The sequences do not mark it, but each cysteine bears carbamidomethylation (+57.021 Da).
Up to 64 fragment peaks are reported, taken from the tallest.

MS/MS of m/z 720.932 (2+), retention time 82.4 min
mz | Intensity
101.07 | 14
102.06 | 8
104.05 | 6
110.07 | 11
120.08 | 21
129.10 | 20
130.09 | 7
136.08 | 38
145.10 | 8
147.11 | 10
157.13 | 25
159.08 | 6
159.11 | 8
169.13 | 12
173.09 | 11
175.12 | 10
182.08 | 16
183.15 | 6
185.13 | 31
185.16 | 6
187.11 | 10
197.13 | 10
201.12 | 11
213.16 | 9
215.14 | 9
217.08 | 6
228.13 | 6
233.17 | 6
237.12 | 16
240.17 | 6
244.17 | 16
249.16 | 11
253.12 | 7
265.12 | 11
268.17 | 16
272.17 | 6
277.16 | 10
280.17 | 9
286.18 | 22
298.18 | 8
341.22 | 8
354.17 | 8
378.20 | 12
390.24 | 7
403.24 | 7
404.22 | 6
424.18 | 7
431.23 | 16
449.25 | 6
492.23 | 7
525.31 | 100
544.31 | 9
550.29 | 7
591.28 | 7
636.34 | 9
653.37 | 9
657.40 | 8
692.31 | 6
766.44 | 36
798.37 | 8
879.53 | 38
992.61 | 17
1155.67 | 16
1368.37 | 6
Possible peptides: {"ALTYLLLQPPSPK": "secure"}
Modifications: none | Formula: C69H113N15O18 | Bond coverage: 9 of 12 | From protein: WD repeat-containing protein 7 (Wdr7, Q920I9) | Taxon: Mus musculus | Stretches of unproven order: A1-L2, P9-S11
Fragment ions:
Imm-Q: 101.07
y1-H2O: 129.10
y1-NH3: 130.09
Imm-Y: 136.08
y1: 147.11
a2: 157.13
b2: 185.13
int(LT-H2O): 197.13
int(LT): 215.14
int(TY-CO): 237.12
y2: 244.17
int(YL-CO): 249.16
int(TY): 265.12
b3-H2O: 268.17
int(YL): 277.16
b3: 286.18
int(LTY): 378.20
int(YLL): 390.24
b4-H2O: 431.23
b4: 449.25
y5: 525.31
b5-H2O: 544.31
y6-NH3: 636.34
y6: 653.37
b6-H2O: 657.40
y7: 766.44
y8: 879.53
y9: 992.61
y10: 1155.67

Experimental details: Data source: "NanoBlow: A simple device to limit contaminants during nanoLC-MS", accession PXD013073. Source species: Mus musculus. Sample conditions: material: brain tryptic digest; dose: 100 ng peptide injected. The sample was digested using trypsin. Note that the data were acquired on Q Exactive with HCD fragmentation.